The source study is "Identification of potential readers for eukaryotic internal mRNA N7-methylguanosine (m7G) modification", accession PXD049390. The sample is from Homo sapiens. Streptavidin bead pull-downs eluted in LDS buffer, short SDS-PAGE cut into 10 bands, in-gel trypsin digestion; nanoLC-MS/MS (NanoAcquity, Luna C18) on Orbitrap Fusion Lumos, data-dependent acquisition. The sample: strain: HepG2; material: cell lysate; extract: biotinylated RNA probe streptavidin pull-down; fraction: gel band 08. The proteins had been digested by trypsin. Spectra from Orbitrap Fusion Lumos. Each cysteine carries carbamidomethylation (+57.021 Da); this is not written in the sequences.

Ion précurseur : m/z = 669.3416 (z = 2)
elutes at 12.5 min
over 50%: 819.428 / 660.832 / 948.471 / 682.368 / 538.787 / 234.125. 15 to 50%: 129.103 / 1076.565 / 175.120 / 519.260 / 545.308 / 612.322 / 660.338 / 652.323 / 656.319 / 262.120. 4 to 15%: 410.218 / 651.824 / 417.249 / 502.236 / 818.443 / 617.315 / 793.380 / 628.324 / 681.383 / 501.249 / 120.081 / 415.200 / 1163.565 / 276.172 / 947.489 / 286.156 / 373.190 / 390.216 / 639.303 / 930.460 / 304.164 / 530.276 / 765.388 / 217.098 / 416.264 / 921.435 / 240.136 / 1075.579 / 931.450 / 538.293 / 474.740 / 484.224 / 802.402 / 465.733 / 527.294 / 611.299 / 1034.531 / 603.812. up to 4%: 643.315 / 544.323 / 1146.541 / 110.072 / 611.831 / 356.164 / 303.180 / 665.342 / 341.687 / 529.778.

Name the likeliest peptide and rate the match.
NFKEHHQLQ[Deamidated]R (prob. 0.95)

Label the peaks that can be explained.
819.428 → y6+
660.832 → p-NH3++
948.471 → y7+
682.368 → y5+
538.787 → y8++
234.125 → a2+
1076.565 → y8+
175.120 → y1+
519.260 → b4+
545.308 → y4+
612.322 → y9++
660.338 → p-H2O++
656.319 → b5+
262.120 → b2+
410.218 → y6++
417.249 → y3+
502.236 → b4-NH3+
793.380 → b6+
628.324 → a5+
501.249 → b4-H2O+
120.081 → immonium F
1163.565 → b9+
276.172 → FK internal
373.190 → b3-NH3+
390.216 → b3+
930.460 → y7-H2O+
304.164 → y2+
530.276 → y8-NH3++
765.388 → a6+
921.435 → b7+
931.450 → y7-NH3+
474.740 → y7++
802.402 → y6-NH3+
465.733 → y7-H2O++
527.294 → y4-H2O+
1034.531 → b8+
603.812 → y9-NH3++
1146.541 → b9-NH3+
110.072 → immonium H
665.342 → y5-NH3+
341.687 → y5++
529.778 → y8-H2O++

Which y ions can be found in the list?
y1, y2, y3, y4, y5, y6, y7, y8 and y9.

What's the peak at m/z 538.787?
Peak at m/z 538.787, assigned y8++: the last 8 residues (KEHHQLQR), charge 2+.

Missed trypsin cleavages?
After K3; 1 in total.